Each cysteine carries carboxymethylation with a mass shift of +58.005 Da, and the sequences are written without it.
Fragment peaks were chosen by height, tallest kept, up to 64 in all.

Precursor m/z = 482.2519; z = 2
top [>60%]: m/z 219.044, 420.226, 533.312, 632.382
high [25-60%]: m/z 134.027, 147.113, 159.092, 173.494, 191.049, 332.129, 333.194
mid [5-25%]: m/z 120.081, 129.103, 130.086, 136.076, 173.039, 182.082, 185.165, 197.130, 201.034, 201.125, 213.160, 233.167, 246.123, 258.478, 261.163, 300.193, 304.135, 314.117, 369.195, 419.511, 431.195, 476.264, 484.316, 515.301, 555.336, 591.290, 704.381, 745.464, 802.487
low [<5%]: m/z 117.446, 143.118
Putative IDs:
* CGLVLSWK, very strong, 99%
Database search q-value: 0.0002; Protein match: RNA-binding protein 25 (RBM25, P49756); Location: 110-117; Organism: Homo sapiens; Observed mass: 962.489 Da
Labelled peaks: y1-H2O 129.103 | y1-NH3 130.086 | a1 134.027 | y1 147.113 | imm(W) 159.092 | int(LV-CO) 185.165 | a2 191.049 | b2-H2O 201.034 | int(LS) 201.125 | int(LV) 213.160 | b2 219.044 | int(VLS) 300.193 | a3 304.135 | b3-H2O 314.117 | b3 332.129 | y2 333.194 | y3 420.226 | b4 431.195 | y4-H2O 515.301 | y4 533.312 | y5 632.382 | y6 745.464 | y7 802.487

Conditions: Sample species: Homo sapiens. Recorded for this sample: material: immortalized podocytes, streptavidin pulldown; treatment: BioID bait Rac1; genotype: wild type. Proteins were digested with trypsin. Acquired on Orbitrap Fusion.